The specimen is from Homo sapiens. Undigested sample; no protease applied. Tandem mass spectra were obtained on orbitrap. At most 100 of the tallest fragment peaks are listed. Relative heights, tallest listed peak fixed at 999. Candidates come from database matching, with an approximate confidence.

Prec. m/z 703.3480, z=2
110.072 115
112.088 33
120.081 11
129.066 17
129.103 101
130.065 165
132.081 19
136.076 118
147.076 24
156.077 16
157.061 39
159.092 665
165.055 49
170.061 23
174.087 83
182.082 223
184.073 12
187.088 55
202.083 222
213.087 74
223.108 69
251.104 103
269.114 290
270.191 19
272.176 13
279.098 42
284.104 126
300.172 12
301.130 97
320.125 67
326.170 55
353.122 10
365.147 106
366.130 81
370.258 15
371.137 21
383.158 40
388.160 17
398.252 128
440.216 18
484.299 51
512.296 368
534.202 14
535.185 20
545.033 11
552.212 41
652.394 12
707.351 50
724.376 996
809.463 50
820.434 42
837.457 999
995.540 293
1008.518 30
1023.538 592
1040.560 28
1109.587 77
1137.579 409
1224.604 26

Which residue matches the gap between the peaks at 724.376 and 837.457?
A difference of 113.081 is observed; it matches leucine or isoleucine (L/I), residue mass 113.084.

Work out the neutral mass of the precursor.
The value is 1404.681 Da, the product of (m/z − 1.00728) and 2.

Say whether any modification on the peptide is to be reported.
No, none.

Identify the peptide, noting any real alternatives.
RIQNPDLWNSY
Confidence in the match: firm, 99%

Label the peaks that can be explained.
112.088 = Imm-R-NH3, 136.076 = Imm-Y, 159.092 = Imm-W, 174.087 = internal-NS-CO, 182.082 = y1, 184.073 = internal-NS-H2O, 202.083 = internal-NS, 213.087 = internal-PD, 251.104 = y2-H2O, 269.114 = y2, 270.191 = b2, 272.176 = internal-LW-CO, 300.172 = internal-LW, 301.130 = internal-WN, 326.170 = internal-PDL, 365.147 = y3-H2O, 366.130 = y3-NH3, 370.258 = a3, 383.158 = y3, 388.160 = internal-WNS, 398.252 = b3, 440.216 = internal-NPDL, 484.299 = a4, 512.296 = b4, 552.212 = y4-NH3, 707.351 = b6-NH3, 724.376 = b6, 809.463 = a7, 820.434 = b7-NH3, 837.457 = b7, 995.540 = a8, 1023.538 = b8, 1109.587 = a9, 1137.579 = b9, 1224.604 = b10

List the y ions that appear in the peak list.
y1, y2 and y3.

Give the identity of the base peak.
m/z: 837.457 | Ion: b7 | Description: the first 7 residues (RIQNPDL), charge 1+